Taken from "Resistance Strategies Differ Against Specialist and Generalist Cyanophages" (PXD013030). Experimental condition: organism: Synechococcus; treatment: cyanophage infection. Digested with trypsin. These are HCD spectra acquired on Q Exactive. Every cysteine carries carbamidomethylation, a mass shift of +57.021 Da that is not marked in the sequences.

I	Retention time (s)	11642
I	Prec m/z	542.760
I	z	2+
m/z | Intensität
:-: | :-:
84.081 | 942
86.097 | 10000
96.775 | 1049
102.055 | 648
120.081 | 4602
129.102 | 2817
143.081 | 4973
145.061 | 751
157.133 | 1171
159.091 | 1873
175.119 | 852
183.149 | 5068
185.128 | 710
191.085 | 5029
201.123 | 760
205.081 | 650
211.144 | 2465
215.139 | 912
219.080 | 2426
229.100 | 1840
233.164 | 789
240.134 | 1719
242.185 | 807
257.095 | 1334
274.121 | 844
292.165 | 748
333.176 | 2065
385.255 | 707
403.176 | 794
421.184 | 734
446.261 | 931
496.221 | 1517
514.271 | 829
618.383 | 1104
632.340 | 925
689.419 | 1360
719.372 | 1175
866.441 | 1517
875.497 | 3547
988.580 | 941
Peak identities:
- 84.081: imm(K-NH3)
- 86.097: imm(L/I)
- 120.081: imm(F)
- 159.091: imm(W)
- 191.085: a2+
- 205.081: y2+
- 219.080: b2+
- 242.185: LK internal
- 333.176: y3+
- 403.176: FSW-H2O internal
- 421.184: FSW internal
- 446.261: y4+
- 632.340: y5+
- 719.372: y6+
- 866.441: y7+
Top candidate: SMFSWLKDA
Reliability: confident
Modifications: none; Explained intensity: 47%; Bonds covered: 6 of 8; Stretches of unproven order: S1-M2, D8-A9